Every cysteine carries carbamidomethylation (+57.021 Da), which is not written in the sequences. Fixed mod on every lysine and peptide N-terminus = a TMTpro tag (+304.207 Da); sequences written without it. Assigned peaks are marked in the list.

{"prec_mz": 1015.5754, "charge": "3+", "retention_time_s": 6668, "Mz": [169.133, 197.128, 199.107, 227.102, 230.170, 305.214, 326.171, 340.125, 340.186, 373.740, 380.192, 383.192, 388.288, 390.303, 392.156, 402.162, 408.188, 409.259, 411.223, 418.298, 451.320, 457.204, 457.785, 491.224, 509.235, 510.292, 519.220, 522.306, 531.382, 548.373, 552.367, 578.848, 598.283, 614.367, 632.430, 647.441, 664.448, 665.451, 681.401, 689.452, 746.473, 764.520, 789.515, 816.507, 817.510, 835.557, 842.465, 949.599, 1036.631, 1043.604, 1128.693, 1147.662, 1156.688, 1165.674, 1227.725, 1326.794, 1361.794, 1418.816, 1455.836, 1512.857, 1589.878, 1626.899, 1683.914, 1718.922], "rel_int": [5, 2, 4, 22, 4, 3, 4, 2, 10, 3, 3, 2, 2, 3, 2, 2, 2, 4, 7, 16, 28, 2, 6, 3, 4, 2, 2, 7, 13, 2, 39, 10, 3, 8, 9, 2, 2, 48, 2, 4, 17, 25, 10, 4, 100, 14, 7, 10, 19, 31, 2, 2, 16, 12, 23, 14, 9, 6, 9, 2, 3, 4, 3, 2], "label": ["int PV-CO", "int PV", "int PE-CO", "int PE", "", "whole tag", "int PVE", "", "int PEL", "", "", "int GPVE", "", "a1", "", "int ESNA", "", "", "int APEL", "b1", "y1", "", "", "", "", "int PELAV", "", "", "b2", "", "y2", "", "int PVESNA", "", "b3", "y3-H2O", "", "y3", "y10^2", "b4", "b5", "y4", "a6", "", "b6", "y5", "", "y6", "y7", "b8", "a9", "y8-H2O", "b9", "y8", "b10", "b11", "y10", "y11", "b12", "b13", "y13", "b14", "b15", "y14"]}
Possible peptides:
* IITGGAPELAVEGNGPVESNAVLTK, 0.99
Modifications: only the fixed ones
Chemical formula: C122[13C]14H228N30[15N]4O43
Calculated monoisotopic mass: 3043.7051 Da
Error: -0.2 ppm
Share of listed intensity explained: 88%
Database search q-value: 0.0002
Species: Homo sapiens
Stretches of unproven order: P7-E8, P16-V17

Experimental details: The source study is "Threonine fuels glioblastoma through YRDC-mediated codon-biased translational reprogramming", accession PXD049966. The sample was sourced from Homo sapiens. Enzyme: trypsin. Spectra from Orbitrap Fusion Lumos, fragmentation method HCD.